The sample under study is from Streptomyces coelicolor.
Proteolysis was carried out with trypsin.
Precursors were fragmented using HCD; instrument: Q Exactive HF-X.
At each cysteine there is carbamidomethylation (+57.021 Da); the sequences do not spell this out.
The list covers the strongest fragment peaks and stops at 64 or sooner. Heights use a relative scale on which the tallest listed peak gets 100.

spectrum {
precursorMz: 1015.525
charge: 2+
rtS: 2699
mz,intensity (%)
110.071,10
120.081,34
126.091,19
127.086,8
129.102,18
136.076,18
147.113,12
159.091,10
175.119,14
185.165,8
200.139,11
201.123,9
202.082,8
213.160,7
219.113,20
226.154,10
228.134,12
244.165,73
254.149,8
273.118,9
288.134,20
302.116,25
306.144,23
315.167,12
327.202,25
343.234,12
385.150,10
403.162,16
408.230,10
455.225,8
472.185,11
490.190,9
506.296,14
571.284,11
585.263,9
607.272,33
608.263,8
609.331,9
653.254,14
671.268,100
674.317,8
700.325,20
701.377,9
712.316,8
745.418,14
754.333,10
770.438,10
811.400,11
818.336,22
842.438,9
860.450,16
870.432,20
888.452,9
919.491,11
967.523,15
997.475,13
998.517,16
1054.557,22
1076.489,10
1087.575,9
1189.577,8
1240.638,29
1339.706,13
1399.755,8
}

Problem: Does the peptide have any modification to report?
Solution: No, none.

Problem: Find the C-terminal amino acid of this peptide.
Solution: Lysine, i.e. K.

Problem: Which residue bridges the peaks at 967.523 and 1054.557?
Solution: The observed gap, 87.034, agrees with the residue mass of serine (S), 87.032.

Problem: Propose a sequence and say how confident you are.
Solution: FASLNSAVWSGGSFIYVPK (high)

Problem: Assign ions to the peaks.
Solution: 120.081 -> imm F, 129.102 -> y1-H2O, 136.076 -> imm Y, 147.113 -> y1, 159.091 -> imm W, 202.082 -> internal SGG, 219.113 -> b2, 226.154 -> y2-H2O, 244.165 -> y2, 273.118 -> internal NSA, 288.134 -> b3-H2O, 306.144 -> b3, 315.167 -> internal SLN, 343.234 -> y3, 506.296 -> y4, 674.317 -> b7-NH3, 967.523 -> y9, 1054.557 -> y10, 1240.638 -> y11, 1339.706 -> y12